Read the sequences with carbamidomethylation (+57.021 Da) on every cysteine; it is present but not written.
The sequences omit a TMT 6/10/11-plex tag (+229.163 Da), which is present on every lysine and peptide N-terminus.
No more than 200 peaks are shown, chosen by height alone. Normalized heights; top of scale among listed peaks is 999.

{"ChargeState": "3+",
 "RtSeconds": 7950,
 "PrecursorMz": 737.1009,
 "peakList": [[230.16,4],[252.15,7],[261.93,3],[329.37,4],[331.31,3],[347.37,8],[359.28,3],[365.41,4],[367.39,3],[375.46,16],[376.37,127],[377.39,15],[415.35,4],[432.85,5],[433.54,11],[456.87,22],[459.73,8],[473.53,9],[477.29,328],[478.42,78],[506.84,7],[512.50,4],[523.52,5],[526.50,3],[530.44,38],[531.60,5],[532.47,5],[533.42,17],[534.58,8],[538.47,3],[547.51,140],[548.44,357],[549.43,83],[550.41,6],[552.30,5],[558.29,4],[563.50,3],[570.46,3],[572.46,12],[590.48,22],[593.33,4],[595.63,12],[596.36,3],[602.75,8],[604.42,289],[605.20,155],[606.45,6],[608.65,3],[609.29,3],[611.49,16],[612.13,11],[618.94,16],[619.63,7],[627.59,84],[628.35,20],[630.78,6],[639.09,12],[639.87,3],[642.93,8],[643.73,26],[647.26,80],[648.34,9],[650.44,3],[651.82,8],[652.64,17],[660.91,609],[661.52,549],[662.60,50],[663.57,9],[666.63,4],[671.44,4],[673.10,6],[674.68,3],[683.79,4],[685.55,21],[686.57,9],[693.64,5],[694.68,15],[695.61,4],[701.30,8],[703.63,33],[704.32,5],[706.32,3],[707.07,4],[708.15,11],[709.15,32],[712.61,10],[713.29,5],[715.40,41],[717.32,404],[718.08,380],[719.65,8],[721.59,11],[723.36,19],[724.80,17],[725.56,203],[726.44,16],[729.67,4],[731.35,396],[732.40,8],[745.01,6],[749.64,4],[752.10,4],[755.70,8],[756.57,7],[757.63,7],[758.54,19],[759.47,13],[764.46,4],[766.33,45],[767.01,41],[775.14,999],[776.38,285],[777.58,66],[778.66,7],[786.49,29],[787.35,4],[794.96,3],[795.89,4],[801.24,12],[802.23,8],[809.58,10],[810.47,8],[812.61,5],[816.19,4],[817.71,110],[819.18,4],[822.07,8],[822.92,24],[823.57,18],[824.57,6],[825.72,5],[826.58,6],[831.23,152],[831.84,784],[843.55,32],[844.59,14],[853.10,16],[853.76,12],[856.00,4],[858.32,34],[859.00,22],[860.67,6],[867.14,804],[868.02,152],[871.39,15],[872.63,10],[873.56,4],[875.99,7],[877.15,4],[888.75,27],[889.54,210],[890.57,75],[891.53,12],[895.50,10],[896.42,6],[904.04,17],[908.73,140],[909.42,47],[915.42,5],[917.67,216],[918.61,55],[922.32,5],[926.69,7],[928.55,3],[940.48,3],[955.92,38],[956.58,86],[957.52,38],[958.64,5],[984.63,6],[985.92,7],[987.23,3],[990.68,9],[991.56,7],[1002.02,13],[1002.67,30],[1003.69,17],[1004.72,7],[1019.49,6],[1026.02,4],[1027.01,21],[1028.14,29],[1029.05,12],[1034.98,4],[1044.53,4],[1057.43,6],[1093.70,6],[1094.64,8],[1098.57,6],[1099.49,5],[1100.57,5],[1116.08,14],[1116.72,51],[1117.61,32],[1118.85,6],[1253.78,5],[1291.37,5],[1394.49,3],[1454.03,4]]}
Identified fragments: b12²⁺ 775.14 | b14²⁺ 867.14 | b13²⁺ 831.84 | b10²⁺ 660.91 | y4 661.52 | b11²⁺ 717.32 | p-H2O³⁺ 731.35 | y3 548.44 | y2 477.29 | b9²⁺ 604.42 | b15²⁺ 917.67 | y6 889.54 | b15-H2O²⁺ 908.73 | b8²⁺ 547.51 | y1 376.37 | b7 956.58 | y9²⁺ 627.59 | y3+i 549.43 | y2+i 478.42 | y6+i 890.57 | y8 1116.72 | y4+i 662.60 | y3-H2O 530.44 | b7+i 957.52 | y11-H2O²⁺ 703.63 | b6 843.55 | y8+i 1117.61 | y7 1002.67 | b5 786.49 | b4 685.55 | y7+i 1003.69 | y1+i 377.39 | b6+i 844.59 | b4+i 686.57 | y3-H2O+i 531.60 | b5+i 787.35
Proposed peptide: EVNITGLHNILDIATK 99%
Modifications: only the fixed ones; Formula: C93[13C]8H171N23[15N]2O29; Bond coverage: 12 of 15; Observed mass: 2208.281 Da

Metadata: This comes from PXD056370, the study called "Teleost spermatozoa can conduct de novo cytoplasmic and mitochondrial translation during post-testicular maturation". The specimen is from Sparus aurata. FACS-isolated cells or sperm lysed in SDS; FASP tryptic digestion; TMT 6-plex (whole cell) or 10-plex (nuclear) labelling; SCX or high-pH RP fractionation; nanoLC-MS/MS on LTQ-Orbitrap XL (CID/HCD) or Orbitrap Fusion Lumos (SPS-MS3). The digesting enzyme was trypsin. Peptides were fragmented with CID. Low-resolution MS/MS; allow 0.5 m/z on fragment masses.